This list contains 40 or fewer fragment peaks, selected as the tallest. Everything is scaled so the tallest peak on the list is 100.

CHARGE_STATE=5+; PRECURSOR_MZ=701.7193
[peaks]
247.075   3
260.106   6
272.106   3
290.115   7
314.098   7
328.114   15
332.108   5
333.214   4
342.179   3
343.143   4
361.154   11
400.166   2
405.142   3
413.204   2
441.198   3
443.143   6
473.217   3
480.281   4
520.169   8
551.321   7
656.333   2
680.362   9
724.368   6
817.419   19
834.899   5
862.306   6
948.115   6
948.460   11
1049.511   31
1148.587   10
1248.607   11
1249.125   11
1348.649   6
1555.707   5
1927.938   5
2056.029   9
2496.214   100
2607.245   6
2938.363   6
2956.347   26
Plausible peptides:
1) AGMTGMDDTEPDDIKMKLDEYVTMHEAFSVK [very high]
Monoisotopic mass: 3503.5605 Da; Precursor error: -0.1 ppm; Protein's organism: Nitrososphaera viennensis; Residues the ladder does not order: A1-M3, G5-M6, D7-E10, P11-I14, M16-K17, D19-E20, S29-K31
Fragment ions: 247.08 -> int MD, 260.11 -> b3, 272.11 -> int GMT-H2O, 290.12 -> int GMT, 314.10 -> int DDT-H2O, 328.11 -> int PDD, 332.11 -> int DDT, 333.21 -> y3, 343.14 -> b4-H2O, 361.15 -> b4, 400.17 -> b5-H2O, 405.14 -> int TGMD, 441.20 -> int PDDI, 480.28 -> y4, 551.32 -> y5, 656.33 -> y11++, 680.36 -> y6, 817.42 -> y7, 834.90 -> y14++, 862.31 -> b9-H2O, 948.46 -> y8, 1049.51 -> y9, 1148.59 -> y10, 1248.61 -> y21++, 1555.71 -> y13, 1927.94 -> y16, 2056.03 -> y17, 2496.21 -> y21, 2607.25 -> y22-H2O, 2938.36 -> y25-H2O, 2956.35 -> y25

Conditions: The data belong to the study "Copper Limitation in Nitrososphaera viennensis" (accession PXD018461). The analysed material came from Nitrososphaera viennensis EN76. Experimental condition: strain: EN76; material: cells; treatment: copper limitation (TETA chelator); time: 13 days; extract: TRIzol protein extract. Protein cleavage by trypsin. Instrument for these spectra: Q Exactive Plus. Charge deconvolution was applied to those fragments whose charge was readable.